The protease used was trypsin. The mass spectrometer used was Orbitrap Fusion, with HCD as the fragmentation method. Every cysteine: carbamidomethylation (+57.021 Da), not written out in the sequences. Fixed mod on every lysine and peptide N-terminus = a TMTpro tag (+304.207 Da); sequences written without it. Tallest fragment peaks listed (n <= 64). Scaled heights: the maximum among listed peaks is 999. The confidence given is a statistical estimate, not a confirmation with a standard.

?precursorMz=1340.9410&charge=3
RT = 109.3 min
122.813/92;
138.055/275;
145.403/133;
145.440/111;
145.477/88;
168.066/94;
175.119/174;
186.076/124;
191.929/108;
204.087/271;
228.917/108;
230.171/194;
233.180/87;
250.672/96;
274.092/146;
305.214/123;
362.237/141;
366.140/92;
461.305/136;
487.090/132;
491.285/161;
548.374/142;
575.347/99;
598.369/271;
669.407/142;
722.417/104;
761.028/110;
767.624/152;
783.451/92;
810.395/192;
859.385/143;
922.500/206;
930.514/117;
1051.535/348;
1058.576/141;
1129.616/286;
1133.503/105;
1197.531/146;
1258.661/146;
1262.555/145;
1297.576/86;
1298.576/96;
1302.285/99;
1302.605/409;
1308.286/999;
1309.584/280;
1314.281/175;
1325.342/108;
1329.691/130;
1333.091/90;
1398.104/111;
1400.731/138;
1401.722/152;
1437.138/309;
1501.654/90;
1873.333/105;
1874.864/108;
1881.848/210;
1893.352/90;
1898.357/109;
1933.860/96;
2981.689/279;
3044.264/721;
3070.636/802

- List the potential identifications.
  GVNFAEEPMRS[Phospho]DSENGEEEEAAEAGAFNAPVINR (99%)

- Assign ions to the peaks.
  - 175.119: y1
- 598.369: y5
- 669.407: y6
- 783.451: y7
- 930.514: y8
- 1058.576: y10
- 1129.616: y11
- 1258.661: y12
- 1329.691: y13
- 1400.731: y14
- 362.237: b1
- 461.305: b2
- 575.347: b3
- 722.417: b4
- 922.500: b6
- 1051.535: b7
- 859.385: b12 2+
- 1933.860: b14
- 810.395: b12-H3PO4 2+
- 1197.531: b19-H3PO4 2+
- 1297.576: b21-H3PO4 2+
- 1333.091: b22-H3PO4 2+
- 1874.864: b33-H3PO4 2+
- 1308.286: precursor-H3PO4 3+
- 305.214: cleaved tag
- 1401.722: y14 iso1

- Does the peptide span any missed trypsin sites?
  Missed cleavages: 1; C-terminal to R10.

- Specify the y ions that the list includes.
  y1, y5, y6, y7, y8, y10, y11, y12, y13 and y14.